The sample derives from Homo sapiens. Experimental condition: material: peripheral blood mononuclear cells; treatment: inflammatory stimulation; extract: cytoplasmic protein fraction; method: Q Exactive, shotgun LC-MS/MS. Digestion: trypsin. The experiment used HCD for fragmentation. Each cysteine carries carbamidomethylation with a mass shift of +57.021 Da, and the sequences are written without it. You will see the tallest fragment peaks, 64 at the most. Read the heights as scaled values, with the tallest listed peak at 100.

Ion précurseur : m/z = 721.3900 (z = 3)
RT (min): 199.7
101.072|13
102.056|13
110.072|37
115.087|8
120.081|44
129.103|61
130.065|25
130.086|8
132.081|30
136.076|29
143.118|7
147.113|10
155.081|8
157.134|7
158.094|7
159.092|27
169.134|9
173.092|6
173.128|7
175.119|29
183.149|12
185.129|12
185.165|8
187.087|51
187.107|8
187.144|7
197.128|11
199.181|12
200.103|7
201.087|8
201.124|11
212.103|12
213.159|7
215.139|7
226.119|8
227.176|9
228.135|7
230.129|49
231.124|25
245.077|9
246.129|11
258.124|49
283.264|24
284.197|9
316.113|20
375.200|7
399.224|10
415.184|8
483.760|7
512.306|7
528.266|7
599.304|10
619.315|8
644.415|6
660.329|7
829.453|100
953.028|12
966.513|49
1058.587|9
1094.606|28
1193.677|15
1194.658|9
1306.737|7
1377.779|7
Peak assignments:
175.119 → y1 +R
619.315 → y6
829.453 → y8 +PL
966.513 → y9 +H
483.760 → y9++
1094.606 → y10 +K
1193.677 → y11 +V
953.028 → y18++
258.124 → b2 +AW
158.094 → y1-NH3
230.129 → a2
284.197 → internal VLA
316.113 → internal AED
399.224 → internal DVLA
415.184 → internal AEDV
102.056 → imm. E
110.072 → imm. H
159.092 → imm. W
Top hit: AWAEDVLALVKHPLTANASR
Estimated confidence: fairly high
Modified residues: none
Precursor error: -7.5 ppm
Share of listed intensity explained: 44%
Cleavages seen: 7 of 19
Organism: Homo sapiens
Residues whose order the peaks leave open: A1-W2, A3-L9, P13-L14, T15-S19